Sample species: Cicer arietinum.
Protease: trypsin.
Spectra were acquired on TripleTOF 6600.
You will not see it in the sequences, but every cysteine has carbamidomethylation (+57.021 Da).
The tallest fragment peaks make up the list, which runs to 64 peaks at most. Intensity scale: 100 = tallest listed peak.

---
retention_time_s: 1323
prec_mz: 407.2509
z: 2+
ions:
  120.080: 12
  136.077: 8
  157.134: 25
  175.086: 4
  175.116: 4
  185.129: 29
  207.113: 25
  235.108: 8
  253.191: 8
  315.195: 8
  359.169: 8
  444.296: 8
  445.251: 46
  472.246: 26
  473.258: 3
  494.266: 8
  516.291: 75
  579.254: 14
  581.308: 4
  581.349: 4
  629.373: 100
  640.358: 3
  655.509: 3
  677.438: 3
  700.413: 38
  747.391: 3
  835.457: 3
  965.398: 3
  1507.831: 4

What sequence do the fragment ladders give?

Precursor record: m/z 407.2509 | charge 2+ | neutral mass 812.487 Da.

y ions read from the C-terminal end; the starting point is water plus a proton (19.018):
y1 175.116: +156.098 = R
y? 445.251: +270.135 = a gap that may be N + R (this step gives no order)
y? 516.291: +71.040 = A
y? 629.373: +113.082 = L/I
y? 700.413: +71.040 = A
Beyond the last y ion, up to the whole peptide (MH+): 113.08 = L/I

What the steps support is LALA(270.135 Da)R; they leave the rest open. L stands for leucine or isoleucine, which have the same mass.

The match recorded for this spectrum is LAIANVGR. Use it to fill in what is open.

270.135: NVG, 270.133 by calculation
Its calculated mass is 812.487 Da, and the precursor gives 812.487.

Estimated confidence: almost certain, 99%
Labelled peaks:
| m/z | ion |
|---|---|
| 157.134 | a2+ |
| 175.116 | y1+ |
| 185.129 | b2+ |
| 315.195 | y6++ |
| 445.251 | y4+ |
| 516.291 | y5+ |
| 629.373 | y6+ |
| 700.413 | y7+ |